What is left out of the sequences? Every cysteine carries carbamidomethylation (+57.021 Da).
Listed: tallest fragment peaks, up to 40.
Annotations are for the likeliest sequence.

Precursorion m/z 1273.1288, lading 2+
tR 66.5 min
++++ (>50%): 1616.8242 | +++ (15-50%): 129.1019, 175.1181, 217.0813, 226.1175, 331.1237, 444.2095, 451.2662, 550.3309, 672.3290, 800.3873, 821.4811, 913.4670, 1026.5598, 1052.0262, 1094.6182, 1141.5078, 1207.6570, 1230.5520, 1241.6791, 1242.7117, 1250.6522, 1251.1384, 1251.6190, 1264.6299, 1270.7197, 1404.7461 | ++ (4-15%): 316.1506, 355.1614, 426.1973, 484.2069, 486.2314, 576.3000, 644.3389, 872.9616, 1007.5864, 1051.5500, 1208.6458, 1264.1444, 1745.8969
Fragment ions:
175.1181: y1
217.0813: b2
331.1237: b3
426.1973: b4-H2O
444.2095: b4
451.2662: y3
484.2069: b5-NH3
550.3309: y4
821.4811: y7
872.9616: y15^2
1007.5864: y9
1094.6182: y10
1141.5078: b11
1241.6791: y11
1404.7461: y12
1616.8242: y14
Call: SENLGQGDKPDYFSSVATVVYLR
Conf.: 0.99
Calculated mass: 2544.2496 Da | Mass error: -2.6 ppm | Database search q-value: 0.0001 | Precursor neutral mass: 2544.243 Da | Order taken from the database: S1-E2, G5-D8, P10-D11, S15-V16, A17-V19, Y21-L22

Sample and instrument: Sample: Homo sapiens. Conditions of this sample: strain: HEK293T; material: nuclear extract pull-down; extract: mononucleosome pull-down, in-gel digest; bait: H2AK119ub1 mononucleosome and unmodified H2A mononucleosome mixed. For digestion, trypsin was used. MS/MS on Q Exactive, fragmentation by HCD.